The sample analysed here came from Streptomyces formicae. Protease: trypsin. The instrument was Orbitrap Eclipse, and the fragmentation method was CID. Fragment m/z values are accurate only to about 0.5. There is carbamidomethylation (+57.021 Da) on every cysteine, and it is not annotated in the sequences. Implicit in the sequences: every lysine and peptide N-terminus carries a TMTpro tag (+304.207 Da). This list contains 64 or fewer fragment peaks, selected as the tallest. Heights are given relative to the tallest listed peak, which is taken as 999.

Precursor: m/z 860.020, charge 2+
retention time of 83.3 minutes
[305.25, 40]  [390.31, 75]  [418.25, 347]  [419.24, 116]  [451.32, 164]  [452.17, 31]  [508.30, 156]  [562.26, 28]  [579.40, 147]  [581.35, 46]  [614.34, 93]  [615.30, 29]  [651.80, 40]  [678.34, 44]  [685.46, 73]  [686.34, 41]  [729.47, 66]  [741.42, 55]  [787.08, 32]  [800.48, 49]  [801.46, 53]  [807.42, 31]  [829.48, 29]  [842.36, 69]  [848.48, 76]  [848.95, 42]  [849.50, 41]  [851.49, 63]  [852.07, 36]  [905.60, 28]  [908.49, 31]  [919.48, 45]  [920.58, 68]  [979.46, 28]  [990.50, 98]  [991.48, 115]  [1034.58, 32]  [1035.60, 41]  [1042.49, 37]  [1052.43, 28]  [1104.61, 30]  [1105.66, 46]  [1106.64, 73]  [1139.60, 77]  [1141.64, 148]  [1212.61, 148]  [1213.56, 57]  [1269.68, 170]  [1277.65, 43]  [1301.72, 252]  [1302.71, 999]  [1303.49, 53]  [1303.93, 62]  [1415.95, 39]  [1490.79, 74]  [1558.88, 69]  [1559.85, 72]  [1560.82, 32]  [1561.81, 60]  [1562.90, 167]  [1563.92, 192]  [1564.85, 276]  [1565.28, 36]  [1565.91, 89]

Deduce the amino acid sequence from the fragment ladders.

The neutral mass is 1718.025 Da for the 2+ precursor at m/z 860.020.

y ladder from the C-terminus, baseline water + proton = 19.018:
y1 451.32: +432.30 = K(+304.21)
y2 614.34: +163.02 = Y
y3 685.46: +71.12 = A
y4 848.48: +163.02 = Y
y5 919.48: +71.00 = A
y6 990.50: +71.02 = A
y? 1301.72: +311.22 = a stretch of undetermined residues
Beyond the last y ion, up to the whole peptide (MH+): 417.31 = L/I with the terminal +304.21

b-ion series, N-terminus onward, starting at 1.007 (a proton):
b1 418.25: +417.24 = L/I with the terminal +304.21
b? 729.47: +311.22 = a stretch of undetermined residues
b? 800.48: +71.01 = A
b? 1034.58: +234.10 = perhaps A + Y, or F + S, or H + P, or M(+15.99) + S (order unknown)
b? 1105.66: +71.08 = A
Subtract the last b ion from the whole peptide (MH+, less water): 595.36 = perhaps K(+304.21) + Y (order unknown)

So far the sequence reads L[311.22 Da]AAYAYK, with masses in place of the unread parts. L is written for L/I.

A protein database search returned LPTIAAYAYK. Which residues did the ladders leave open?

- PTI: calculated 311.185, observed 311.22
Total: 1718.026 Da calculated, 1718.025 Da from the precursor.

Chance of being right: 0.99
Assigned peaks:
y1	451.32
y2	614.34
y3	685.46
y4	848.48
y5	919.48
y6	990.50
y9	1301.72
b1	418.25
b4	729.47
b5	800.48
b7	1034.58
b8	1105.66
a1	390.31
b1+i	419.24
y1+i	452.17
y2+i	615.30
y3+i	686.34